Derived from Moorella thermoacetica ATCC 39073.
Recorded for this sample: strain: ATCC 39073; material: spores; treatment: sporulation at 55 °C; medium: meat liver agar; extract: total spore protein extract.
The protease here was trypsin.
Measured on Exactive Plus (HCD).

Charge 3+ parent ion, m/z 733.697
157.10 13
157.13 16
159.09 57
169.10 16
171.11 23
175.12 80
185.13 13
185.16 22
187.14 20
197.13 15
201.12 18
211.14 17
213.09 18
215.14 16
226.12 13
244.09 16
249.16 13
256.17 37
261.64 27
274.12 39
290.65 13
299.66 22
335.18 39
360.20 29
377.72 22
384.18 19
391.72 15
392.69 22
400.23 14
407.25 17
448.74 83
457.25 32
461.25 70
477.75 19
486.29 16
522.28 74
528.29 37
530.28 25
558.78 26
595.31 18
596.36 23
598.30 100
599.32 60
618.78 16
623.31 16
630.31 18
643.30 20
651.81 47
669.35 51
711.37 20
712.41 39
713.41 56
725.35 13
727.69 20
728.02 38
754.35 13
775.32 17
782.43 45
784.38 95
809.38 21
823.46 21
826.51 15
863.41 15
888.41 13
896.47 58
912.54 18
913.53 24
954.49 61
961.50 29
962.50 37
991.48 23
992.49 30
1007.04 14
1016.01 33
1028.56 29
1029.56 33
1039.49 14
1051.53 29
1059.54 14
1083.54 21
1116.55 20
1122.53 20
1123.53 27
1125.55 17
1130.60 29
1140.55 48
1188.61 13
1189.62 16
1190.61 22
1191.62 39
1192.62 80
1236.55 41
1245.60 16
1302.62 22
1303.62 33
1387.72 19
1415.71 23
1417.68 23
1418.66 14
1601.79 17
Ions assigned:
* 175.12 = y_1
* 360.20 = y_3
* 461.25 = y_4
* 598.30 = y_5
* 299.66 = y_5++
* 784.38 = y_6
* 392.69 = y_6++
* 954.49 = y_8
* 477.75 = y_8++
* 1083.54 = y_9
* 1140.55 = y_10
* 1303.62 = y_11
* 407.25 = b_3
* 522.28 = b_4
* 261.64 = b_4++
* 669.35 = b_5
* 335.18 = b_5++
* 782.43 = b_6
* 391.72 = b_6++
* 896.47 = b_7
* 448.74 = b_7++
* 1059.54 = b_8
* 1116.55 = b_9
* 558.78 = b_9++
* 1245.60 = b_10
* 623.31 = b_10++
* 1302.62 = b_11
* 651.81 = b_11++
* 1415.71 = b_12
* 1601.79 = b_13
* 290.65 = y_5-H2O++
* 384.18 = y_6-NH3++
* 1122.53 = y_10-H2O
* 1123.53 = y_10-NH3
* 888.41 = y_15-NH3++
* 643.30 = b_11-NH3++
* 1387.72 = a_12
* 727.69 = prec-H2O+++
* 728.02 = prec-NH3+++
* 171.11 = GL internal
* 244.09 = GEG internal
* 159.09 = imm W
First choice: RIHDFINYGEGLWHTGQR
Confidence: 0.99
PTMs: none
Formula: C99H143N31O27
Calculated monoisotopic mass: 2198.0770 Da
Bonds covered: 14 of 17
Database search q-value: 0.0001
Looks chimeric with: LC[+57.0215]YDSILAAGPGAR/2 at m/z 732.37, with b_2 274.12, y_4 400.23, y_5 457.25, y_6 528.29, y_8 712.41, y_12 1190.61